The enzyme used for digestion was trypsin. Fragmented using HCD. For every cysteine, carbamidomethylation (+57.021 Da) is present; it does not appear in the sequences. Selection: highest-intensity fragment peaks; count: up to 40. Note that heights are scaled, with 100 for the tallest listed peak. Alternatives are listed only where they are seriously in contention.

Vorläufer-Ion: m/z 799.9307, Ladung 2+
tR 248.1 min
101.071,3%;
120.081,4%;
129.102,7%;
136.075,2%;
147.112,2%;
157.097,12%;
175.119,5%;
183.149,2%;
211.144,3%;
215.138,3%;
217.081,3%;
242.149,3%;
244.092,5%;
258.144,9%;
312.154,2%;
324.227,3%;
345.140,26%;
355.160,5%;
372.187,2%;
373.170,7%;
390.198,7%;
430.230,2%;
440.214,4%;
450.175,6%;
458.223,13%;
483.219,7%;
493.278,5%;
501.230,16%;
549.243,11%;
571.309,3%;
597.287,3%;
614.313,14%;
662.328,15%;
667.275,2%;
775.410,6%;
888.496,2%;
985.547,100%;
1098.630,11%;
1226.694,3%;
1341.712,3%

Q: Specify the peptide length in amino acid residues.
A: The peptide is 13 residues long.

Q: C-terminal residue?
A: Arginine (R).

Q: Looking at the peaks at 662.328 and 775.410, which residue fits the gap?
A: The difference is 113.082, which corresponds to leucine or isoleucine (L/I), residue mass 113.084.

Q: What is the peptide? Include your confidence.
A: (carb)-LTDQLPLIIVCDR
Conf.: confident
Alternatives: none

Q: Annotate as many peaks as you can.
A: 101.071 -> imm Q, 129.102 -> a1, 157.097 -> b1, 175.119 -> y1, 183.149 -> int(LP-CO), 211.144 -> int(LP), 217.081 -> int(TD), 242.149 -> int(QL), 244.092 -> int(DQ), 258.144 -> b2, 324.227 -> int(LPL), 345.140 -> int(TDQ), 355.160 -> b3-H2O, 373.170 -> b3, 450.175 -> y3, 458.223 -> int(TDQL), 483.219 -> b4-H2O, 493.278 -> y8++, 501.230 -> b4, 549.243 -> y4, 597.287 -> b5-NH3, 614.313 -> b5, 662.328 -> y5, 775.410 -> y6, 888.496 -> y7, 985.547 -> y8, 1098.630 -> y9, 1226.694 -> y10, 1341.712 -> y11

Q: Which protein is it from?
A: Clathrin heavy chain 2 (CLTCL1, P53675), residues 768 to 780 (other genes whose proteins hold it: 1).

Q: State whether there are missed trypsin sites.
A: None were missed.

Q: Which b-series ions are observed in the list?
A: b1, b2, b3, b4 and b5.